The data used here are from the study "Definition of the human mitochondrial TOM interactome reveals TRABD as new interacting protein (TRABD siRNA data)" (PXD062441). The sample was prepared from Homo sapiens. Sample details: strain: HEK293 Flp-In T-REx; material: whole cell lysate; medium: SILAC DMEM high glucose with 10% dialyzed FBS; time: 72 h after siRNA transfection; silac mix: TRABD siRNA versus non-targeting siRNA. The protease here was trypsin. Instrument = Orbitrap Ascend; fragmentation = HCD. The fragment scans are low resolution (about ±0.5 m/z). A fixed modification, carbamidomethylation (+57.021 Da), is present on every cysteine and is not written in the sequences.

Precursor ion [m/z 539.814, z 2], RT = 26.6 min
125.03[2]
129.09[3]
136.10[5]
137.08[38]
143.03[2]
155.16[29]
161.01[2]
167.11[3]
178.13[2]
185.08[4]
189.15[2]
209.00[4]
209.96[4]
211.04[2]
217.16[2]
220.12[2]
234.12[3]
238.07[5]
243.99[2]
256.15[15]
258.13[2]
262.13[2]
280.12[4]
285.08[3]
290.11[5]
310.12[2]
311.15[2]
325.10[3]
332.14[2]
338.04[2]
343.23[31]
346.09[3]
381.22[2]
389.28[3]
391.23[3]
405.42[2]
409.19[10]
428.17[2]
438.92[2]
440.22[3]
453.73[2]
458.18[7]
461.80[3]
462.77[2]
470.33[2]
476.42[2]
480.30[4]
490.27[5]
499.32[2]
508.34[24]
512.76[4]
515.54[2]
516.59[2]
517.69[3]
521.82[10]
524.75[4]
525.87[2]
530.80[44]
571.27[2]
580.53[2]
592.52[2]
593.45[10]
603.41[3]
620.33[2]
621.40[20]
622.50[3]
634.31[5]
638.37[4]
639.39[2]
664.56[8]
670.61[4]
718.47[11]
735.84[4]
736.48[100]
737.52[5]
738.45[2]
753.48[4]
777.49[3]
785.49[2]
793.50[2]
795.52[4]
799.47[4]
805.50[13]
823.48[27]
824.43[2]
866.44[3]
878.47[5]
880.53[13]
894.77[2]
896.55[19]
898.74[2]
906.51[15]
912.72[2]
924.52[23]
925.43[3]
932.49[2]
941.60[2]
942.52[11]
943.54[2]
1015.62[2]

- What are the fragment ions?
  155.16 -> y1, 256.15 -> y2, 343.23 -> y3, 458.18 -> y4, 571.27 -> y5, 799.47 -> y7, 280.12 -> b2, 409.19 -> b3, 508.34 -> b4, 621.40 -> b5, 736.48 -> b6, 823.48 -> b7, 924.52 -> b8, 137.08 -> y1-18, 440.22 -> y4-18, 262.13 -> b2-18, 391.23 -> b3-18, 490.27 -> b4-18, 603.41 -> b5-18, 718.47 -> b6-18, 805.50 -> b7-18, 906.51 -> b8-18, 480.30 -> a4, 593.45 -> a5, 795.52 -> a7, 896.55 -> a8, 530.80 -> p-18(2+), 622.50 -> b5 isotope, 737.52 -> b6 isotope, 824.43 -> b7 isotope, 925.43 -> b8 isotope

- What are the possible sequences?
  R[Label:13C(6)15N(4)]LEVLDSTK[Label:13C(6)15N(2)]
Confidence: 99%

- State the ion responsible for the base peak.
  The peak at m/z 736.48 is assigned to b6, which represents the first 6 residues (RLEVLD), charge 1+.

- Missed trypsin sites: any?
  None were missed.

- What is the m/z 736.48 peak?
  Peak m/z 736.48 -> b6: the first 6 residues (RLEVLD), charge 1+.

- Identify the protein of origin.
  Putative cytochrome b-c1 complex subunit Rieske-like protein 1 (UQCRFS1P1, P0C7P4), residues 102 to 110; number of other genes with the same peptide: 1.